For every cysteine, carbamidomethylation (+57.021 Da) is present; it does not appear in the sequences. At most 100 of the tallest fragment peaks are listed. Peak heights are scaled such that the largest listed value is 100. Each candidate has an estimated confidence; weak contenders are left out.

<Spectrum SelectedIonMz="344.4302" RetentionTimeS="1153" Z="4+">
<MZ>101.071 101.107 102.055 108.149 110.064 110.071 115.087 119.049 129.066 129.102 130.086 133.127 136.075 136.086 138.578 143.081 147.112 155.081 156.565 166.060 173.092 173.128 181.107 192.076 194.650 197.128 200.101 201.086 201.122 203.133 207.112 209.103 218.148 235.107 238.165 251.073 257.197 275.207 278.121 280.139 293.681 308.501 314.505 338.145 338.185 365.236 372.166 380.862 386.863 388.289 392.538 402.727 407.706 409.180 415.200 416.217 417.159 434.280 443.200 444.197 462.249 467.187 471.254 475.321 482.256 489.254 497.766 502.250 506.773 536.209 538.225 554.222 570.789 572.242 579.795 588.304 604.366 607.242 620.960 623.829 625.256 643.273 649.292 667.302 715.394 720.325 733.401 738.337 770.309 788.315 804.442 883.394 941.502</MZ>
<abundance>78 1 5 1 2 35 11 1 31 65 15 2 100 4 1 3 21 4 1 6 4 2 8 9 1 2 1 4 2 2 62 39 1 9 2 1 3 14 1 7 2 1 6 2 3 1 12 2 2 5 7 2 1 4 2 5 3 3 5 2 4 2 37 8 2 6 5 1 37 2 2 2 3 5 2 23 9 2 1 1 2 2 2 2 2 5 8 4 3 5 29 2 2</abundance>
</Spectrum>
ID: GAAYAHAEESIKK
Certainty: confident, 99%
Mods: none
Precursor mass error: -1.6 ppm
Intensity explained: 88%
Protein's organism: Homo sapiens
Order not shown by the fragments: G1-A2
Annotated peaks: 136.075 is immonium Y; 101.071 is a(2); 129.102 is y(1)-H2O; 207.112 is int(AY-CO); 209.103 is int(AH); 471.254 is y(8)++; 506.773 is y(9)++; 110.071 is immonium H; 129.066 is b(2); 804.442 is y(7); 588.304 is y(10)++; 147.112 is y(1); 130.086 is y(1)-NH3; 275.207 is y(2); 372.166 is int(YAH); 115.087 is int(AA-CO); 235.107 is int(AY); 604.366 is y(5); 181.107 is int(AH-CO); 475.321 is y(4); 733.401 is y(6); 280.139 is int(AHA); 392.538 is y(10)+++; 314.505 is y(8)+++; 416.217 is y(11)+++; 102.055 is immonium E; 497.766 is y(9)-H2O++; 443.200 is int(AYAH); 388.289 is y(3); 201.086 is int(AE); 462.249 is y(8)-H2O++; 173.092 is int(AE-CO); 409.180 is int(AHAE); 143.081 is int(AA); 338.185 is y(9)+++; 257.197 is y(2)-H2O; 417.159 is int(AEES); 201.122 is int(SI); 941.502 is y(8); 238.165 is y(4)++; 467.187 is int(HAEE); 579.795 is y(10)-NH3++; 715.394 is y(6)-H2O; 293.681 is y(5)-H2O++; 173.128 is int(SI-CO); 402.727 is y(7)++; 338.145 is int(HAE); 101.107 is immonium K; 200.101 is b(3); 623.829 is y(11)++; 194.650 is y(3)++

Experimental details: The biological source of the sample is Homo sapiens. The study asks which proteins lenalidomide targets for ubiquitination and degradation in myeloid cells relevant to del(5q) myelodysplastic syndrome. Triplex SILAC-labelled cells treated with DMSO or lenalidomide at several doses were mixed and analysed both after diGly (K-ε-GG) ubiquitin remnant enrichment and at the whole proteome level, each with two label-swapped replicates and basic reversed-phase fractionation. Recorded for this sample: extract: whole proteome; method: triplex SILAC (light/medium/heavy), basic reversed-phase fractionation, Q Exactive; silac mix: light lenalidomide 1 uM, medium lenalidomide 10 uM, heavy DMSO; fraction: 11. Enzyme: trypsin. Fragmentation: HCD.